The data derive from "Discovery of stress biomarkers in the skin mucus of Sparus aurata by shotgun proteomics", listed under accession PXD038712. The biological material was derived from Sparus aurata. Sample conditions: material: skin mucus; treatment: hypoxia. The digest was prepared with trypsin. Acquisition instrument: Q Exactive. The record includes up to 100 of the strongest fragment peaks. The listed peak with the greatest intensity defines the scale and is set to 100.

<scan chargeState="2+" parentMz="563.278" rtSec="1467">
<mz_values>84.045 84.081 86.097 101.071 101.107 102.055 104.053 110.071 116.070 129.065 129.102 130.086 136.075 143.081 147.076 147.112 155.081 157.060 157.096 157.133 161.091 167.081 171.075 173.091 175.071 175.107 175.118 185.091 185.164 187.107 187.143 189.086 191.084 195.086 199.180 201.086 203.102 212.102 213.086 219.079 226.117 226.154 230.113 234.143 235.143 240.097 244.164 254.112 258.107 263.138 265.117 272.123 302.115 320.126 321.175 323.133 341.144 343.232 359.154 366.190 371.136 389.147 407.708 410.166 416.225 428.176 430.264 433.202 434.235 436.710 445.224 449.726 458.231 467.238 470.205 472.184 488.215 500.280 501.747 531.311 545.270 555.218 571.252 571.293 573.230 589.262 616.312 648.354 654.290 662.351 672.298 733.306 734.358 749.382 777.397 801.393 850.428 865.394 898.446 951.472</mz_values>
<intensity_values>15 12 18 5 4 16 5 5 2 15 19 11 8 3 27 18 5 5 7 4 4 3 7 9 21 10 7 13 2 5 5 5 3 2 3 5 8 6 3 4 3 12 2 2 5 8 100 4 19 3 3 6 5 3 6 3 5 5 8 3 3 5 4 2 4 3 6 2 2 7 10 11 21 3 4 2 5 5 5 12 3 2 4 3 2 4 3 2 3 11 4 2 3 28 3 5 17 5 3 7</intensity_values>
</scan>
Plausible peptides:
- SSTTSMTSVPK (90%)
Modified residues: none
Calculated monoisotopic mass: 1124.5383 Da
Intensity explained: 47%
Stretches of unproven order: none
Marked peaks: 84.081 [immonium K-NH3], 101.107 [immonium K], 104.053 [immonium M], 129.102 [y1-H2O], 130.086 [y1-NH3], 147.076 [a2], 147.112 [y1], 157.060 [b2-H2O], 175.071 [b2], 226.154 [y2-H2O], 244.164 [y2], 258.107 [b3-H2O], 302.115 [int(TSM-H2O)], 320.126 [int(TSM)], 343.232 [y3], 359.154 [b4-H2O], 366.190 [y7-H2O++], 430.264 [y4], 467.238 [y9-H2O++], 531.311 [y5], 662.351 [y6], 749.382 [y7], 850.428 [y8], 951.472 [y9]